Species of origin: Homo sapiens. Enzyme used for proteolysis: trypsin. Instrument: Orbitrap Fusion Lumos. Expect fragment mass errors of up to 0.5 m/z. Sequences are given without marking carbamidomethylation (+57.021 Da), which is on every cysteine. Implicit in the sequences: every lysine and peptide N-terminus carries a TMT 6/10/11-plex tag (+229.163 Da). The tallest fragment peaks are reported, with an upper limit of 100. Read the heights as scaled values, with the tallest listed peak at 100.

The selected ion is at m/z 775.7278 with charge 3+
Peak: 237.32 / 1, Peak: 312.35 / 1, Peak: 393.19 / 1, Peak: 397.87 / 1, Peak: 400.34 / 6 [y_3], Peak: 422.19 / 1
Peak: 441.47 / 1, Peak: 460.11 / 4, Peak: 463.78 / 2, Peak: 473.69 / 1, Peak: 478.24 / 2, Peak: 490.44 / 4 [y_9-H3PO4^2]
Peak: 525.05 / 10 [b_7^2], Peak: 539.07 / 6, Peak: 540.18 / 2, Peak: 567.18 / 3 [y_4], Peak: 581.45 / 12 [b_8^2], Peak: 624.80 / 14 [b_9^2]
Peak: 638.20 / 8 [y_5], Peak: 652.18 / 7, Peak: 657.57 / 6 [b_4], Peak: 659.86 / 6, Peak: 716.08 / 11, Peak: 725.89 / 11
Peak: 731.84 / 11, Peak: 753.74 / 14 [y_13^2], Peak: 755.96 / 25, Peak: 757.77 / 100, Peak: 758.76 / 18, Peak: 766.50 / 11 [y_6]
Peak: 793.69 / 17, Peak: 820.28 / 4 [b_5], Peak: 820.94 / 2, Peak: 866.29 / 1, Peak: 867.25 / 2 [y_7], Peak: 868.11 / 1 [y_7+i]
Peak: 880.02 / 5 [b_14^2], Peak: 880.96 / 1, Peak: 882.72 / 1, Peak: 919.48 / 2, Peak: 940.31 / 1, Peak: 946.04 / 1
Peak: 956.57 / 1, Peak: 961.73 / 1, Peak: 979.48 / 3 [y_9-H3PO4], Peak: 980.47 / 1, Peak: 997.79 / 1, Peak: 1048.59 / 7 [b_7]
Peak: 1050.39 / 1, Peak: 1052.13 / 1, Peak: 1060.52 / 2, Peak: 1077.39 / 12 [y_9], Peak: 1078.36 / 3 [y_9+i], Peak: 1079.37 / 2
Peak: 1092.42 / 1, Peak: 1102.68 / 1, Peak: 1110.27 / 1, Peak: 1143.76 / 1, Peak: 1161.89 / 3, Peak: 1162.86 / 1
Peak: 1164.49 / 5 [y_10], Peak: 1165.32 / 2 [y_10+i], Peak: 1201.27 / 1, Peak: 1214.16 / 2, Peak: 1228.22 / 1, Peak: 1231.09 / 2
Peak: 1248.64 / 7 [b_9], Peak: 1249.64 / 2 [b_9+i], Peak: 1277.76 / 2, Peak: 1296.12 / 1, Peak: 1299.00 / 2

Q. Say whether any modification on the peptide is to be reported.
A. Yes. To report: phosphorylation on S15.

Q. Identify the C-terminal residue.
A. It is arginine (R).

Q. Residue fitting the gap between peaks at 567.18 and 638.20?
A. That is a gap of 71.02, so it matches alanine (A) (residue mass 71.04).

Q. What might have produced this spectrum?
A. QALDYVELSPLTQAS(ph)PQR (prob. 99%)